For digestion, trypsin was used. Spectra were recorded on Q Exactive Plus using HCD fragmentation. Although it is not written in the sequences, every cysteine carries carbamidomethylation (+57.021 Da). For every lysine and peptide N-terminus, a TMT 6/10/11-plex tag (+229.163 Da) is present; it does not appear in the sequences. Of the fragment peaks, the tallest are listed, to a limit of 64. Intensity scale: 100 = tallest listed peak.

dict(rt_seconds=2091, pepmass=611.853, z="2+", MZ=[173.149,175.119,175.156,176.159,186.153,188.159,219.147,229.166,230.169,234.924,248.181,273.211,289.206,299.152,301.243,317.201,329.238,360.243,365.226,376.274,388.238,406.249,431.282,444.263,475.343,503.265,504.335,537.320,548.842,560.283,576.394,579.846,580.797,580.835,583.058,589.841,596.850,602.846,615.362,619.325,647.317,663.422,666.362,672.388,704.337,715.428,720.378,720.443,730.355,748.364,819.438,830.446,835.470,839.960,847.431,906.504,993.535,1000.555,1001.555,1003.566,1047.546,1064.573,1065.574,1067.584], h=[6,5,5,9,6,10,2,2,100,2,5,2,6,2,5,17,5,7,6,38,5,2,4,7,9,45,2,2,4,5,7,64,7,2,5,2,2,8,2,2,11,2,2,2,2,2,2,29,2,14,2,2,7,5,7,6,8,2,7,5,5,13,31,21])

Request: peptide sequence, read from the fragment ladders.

With m/z 611.853 and charge 2+, the precursor has a neutral mass of 1221.691 Da.

Beginning at water plus a proton (19.018), read the y ions from the C-terminus:
y1 376.274: +357.256 = K(+229.16)
y2 475.343: +99.069 = V
y3 576.394: +101.051 = T
y4 663.422: +87.028 = S
y5 720.443: +57.021 = G
y6 835.470: +115.027 = D
y7 906.504: +71.034 = A
What remains between the final y ion and the whole peptide (MH+)? 316.19 = S with the terminal +229.16

b series (read from the N-terminus; start 1.007, a proton):
b1 317.201: +316.194 = S with the terminal +229.16
b2 388.238: +71.037 = A
b3 503.265: +115.027 = D
b4 560.283: +57.018 = G
b5 647.317: +87.034 = S
b6 748.364: +101.047 = T
b7 847.431: +99.067 = V
Beyond the last b ion, up to the whole peptide (MH+, less water): 357.26 = K(+229.16)

The matching peptide is SADGSTVK; 1221.697 Da is its calculated mass.

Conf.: 99%
Annotated peaks:
  230.169 intact tag
  503.265 b3
  376.274 y1
  720.443 y5
  317.201 b1
  748.364 b6
  647.317 b5
  475.343 y2
  602.846 p-H2O 2+
  360.243 a2
  576.394 y3
  847.431 b7
  835.470 y6
  906.504 y7
  289.206 a1
  388.238 b2
  560.283 b4
  619.325 a5
  663.422 y4
  730.355 b6-H2O
  819.438 a7